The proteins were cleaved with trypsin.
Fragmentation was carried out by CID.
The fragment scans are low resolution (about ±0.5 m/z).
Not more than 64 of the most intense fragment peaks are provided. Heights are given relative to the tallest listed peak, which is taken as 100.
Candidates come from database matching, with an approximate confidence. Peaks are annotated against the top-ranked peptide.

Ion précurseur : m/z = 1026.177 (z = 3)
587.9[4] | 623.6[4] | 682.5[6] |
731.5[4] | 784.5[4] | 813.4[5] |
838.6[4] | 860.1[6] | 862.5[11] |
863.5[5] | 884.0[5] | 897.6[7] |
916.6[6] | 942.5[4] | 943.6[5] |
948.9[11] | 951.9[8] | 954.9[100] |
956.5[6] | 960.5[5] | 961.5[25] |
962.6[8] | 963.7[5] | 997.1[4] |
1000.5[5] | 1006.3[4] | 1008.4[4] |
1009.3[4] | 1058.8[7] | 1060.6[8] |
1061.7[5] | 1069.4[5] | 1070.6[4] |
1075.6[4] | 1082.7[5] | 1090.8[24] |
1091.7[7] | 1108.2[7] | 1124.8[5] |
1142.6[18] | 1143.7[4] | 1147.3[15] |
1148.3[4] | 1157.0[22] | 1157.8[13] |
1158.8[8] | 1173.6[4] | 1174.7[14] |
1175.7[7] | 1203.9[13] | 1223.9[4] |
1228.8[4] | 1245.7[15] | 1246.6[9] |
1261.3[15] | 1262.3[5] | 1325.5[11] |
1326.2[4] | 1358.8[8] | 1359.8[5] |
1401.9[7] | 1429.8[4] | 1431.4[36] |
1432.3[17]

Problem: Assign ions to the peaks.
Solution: y6 731.5, y7 862.5, y8 961.5, y9 1060.6, y10 1174.7, y11 1245.7, y12 1358.8, y13 1429.8, y15++ 838.6, y17++ 960.5, y19++ 1090.8, y20++ 1147.3, y21++ 1203.9, y22++ 1261.3, y23++ 1325.5, y25++ 1431.4, y25+++ 954.9, b7 784.5, b8 897.6, b15++ 860.1, b20++ 1108.2, b21++ 1173.6, y7 isotope 863.5, y8 isotope 962.6, y9 isotope 1061.7, y10 isotope 1175.7, y11 isotope 1246.6, y12 isotope 1359.8

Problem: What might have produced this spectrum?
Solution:
#1 SKPDKDLLMEEDDMALANVVMQEAQKK, firm, 99%

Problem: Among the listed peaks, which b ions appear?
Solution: b7, b8, b15, b20 and b21.

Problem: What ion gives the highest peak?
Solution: Ion y25+++ is the peak at m/z 954.9: the last 25 residues (PDKDLLMEEDDMALANVVMQEAQKK), charge 3+.